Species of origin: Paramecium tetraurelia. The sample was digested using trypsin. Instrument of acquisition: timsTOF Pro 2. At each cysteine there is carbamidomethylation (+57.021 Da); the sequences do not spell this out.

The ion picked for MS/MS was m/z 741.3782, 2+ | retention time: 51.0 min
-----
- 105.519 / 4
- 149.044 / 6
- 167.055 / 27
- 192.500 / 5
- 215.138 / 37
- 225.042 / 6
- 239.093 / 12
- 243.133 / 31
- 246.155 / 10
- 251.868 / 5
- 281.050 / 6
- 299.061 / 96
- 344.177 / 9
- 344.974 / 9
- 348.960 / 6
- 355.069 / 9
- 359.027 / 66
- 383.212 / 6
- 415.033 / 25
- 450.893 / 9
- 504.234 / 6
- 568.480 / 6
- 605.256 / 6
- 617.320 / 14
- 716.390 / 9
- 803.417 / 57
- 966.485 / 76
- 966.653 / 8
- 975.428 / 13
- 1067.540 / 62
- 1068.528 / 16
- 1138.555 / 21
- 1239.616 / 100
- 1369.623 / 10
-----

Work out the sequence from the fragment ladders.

The 2+ precursor ion, m/z 741.3782, has neutral mass 1480.742 Da.

y ions, from the C-terminus, starting at water plus a proton (19.018):
y2 246.155: +227.137 = a gap that fits A + R, or L/I + N, or Q + V (order open)
y4 504.234: +258.079 = a mass that would fit E + E
y5 617.320: +113.086 = L/I
y6 716.390: +99.070 = V
y7 803.417: +87.027 = S
y8 966.485: +163.068 = Y
y9 1067.540: +101.055 = T
y11 1239.616: +172.076 = a gap that fits A + T (order open)
Final y -> MH+: 242.13 = a gap that fits E + L/I, or K + N (order open)

b series, reading in from the N-terminus, initial value a proton (1.007):
b2 243.133: +242.126 = a gap that fits E + L/I, or K + N (order open)
b3 344.177: +101.044 = T

Across the two ladders, b 344.177 to the complement of y 1067.540: 71.04 = A

Together the steps give <242.126>TATYSVL<258.079><227.137>, with each open stretch written as its mass. Read L as L or I.

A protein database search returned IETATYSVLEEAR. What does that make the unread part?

242.126: IE, 242.127 by calculation
258.079: EE, 258.085 by calculation
227.137: AR, 227.138 by calculation
Whole peptide: calculated 1480.741 Da, measured 1480.742.

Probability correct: 99%
Matched peaks:
mz,ion
246.155,y2
504.234,y4
617.320,y5
716.390,y6
803.417,y7
966.485,y8
1067.540,y9
1138.555,y10
1239.616,y11
243.133,b2
344.177,b3
215.138,a2